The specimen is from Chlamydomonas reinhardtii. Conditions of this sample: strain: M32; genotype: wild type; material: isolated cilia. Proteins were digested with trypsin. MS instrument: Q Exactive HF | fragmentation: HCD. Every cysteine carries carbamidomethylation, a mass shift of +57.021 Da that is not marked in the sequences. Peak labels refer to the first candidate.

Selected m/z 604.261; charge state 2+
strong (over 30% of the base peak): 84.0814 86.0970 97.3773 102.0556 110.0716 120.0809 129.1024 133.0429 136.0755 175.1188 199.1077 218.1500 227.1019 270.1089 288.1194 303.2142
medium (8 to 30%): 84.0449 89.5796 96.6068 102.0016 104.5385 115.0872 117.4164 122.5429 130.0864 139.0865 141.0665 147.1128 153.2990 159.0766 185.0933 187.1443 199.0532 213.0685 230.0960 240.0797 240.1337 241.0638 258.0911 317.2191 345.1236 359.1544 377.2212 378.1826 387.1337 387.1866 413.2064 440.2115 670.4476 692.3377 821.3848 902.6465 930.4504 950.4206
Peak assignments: y1 +R 175.1188; y2 +K 303.2142; y5 +EME 692.3377; y6 +E 821.3848; y7 +E 950.4206; b2 +CP 258.0911; b3 +E 387.1337; b2-18 240.0797; a1 133.0429; a2 230.0960; Imm-E-18 84.0449; Imm-K-17 84.0814; Imm-E 102.0556
Leading candidate: CPEEEMEKR
Posterior probability: 98%
Not ruled out: none
Theoretical neutral mass: 1206.5009 Da | Precursor neutral mass: 1206.507 Da | Order not fixed by the main ion series: C1-P2, E5-E7